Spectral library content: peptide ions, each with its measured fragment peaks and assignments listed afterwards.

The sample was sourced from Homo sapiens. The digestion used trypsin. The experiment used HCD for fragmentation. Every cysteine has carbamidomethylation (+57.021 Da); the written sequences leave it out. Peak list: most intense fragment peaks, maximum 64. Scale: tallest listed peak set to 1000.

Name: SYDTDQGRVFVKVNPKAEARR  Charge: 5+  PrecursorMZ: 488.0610
120.081 50 immonium F / 126.055 17 / 129.103 205
129.110 19 / 130.087 21 / 131.082 21
136.076 238 immonium Y / 144.066 39 / 147.113 33
159.076 19 / 159.933 16 / 160.076 34
169.131 14 / 175.119 233 y1+ / 177.701 16
178.086 91 / 189.087 129 internal DT-CO / 199.180 21
201.632 115 y3++ / 217.082 30 internal DT / 223.108 1000 a2+
226.119 18 / 226.155 78 internal PK / 229.118 17
233.094 19 b2-H2O+ / 250.946 16 / 251.103 80 b2+
279.098 23 internal YD / 288.202 22 / 290.146 131
316.265 19 / 362.179 20 / 379.873 23
414.246 97 y7++ / 462.193 28 b8++ / 464.782 33
468.868 25 / 471.269 88 y8++ / 514.282 24 y4-NH3+
518.544 46 / 519.052 28 / 520.804 46 y9++
521.300 119 / 532.793 27 / 534.875 26
543.048 28 / 543.297 50 / 547.300 96
547.549 76 / 547.804 117 / 576.341 40 y15+++
584.853 39 y10++ / 585.349 93 / 588.321 26
602.333 29 y5+ / 612.960 50 / 613.690 104
619.030 75 y16+++ / 657.372 86 y17+++ / 935.554 31
1018.505 28 / 1137.264 28 / 1687.491 29
2470.341 34
Posterior probability: 99%